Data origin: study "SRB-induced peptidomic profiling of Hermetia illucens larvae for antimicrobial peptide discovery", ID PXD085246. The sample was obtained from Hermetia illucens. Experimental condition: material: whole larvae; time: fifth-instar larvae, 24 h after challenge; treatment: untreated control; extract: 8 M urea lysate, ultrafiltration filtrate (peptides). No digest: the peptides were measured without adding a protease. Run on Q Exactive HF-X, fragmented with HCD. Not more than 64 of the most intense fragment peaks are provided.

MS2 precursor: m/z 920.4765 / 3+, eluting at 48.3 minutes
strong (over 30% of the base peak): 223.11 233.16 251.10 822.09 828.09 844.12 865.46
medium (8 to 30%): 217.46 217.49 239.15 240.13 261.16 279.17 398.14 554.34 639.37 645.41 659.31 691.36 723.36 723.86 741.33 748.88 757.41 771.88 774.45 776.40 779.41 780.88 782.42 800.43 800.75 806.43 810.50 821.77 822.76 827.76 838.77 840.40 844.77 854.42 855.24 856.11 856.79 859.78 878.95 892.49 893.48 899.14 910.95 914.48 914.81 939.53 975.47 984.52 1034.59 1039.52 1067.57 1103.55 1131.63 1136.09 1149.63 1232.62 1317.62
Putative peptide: SYM(ox)TKNVKYADKDFLEKQKFIF
Assignment confidence: 0.99
Alternative assignments: nothing close
Modifications: oxidation on M3; Formula: C129H195N29O36S; Theoretical neutral mass: 2758.4040 Da; Share of listed intensity explained: 45%; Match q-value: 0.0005; Source protein: Uncharacterized protein (HERILL_LOCUS7955, A0A7R8UQI8); Position in protein: 19-40; Taxon: Hermetia illucens
Fragment assignments:
- 223.11: a2
- 251.10: b2
- 261.16: y2-H2O
- 279.17: y2
- 398.14: b3
- 554.34: y4
- 659.31: b11++
- 723.36: b12++
- 741.33: b6
- 771.88: b13-H2O++
- 776.40: b7-CH4SO
- 779.41: y12++
- 780.88: b13++
- 806.43: y13-NH3++
- 810.50: y6
- 840.40: b7
- 854.42: b14++
- 899.14: precursor-CH4SO+++
- 910.95: b15++
- 914.48: precursor-H2O+++
- 914.81: precursor-NH3+++
- 939.53: y7
- 975.47: b16++
- 1034.59: y8-H2O
- 1039.52: b17++
- 1103.55: b18++
- 1232.62: b20-NH3++
- 1317.62: b11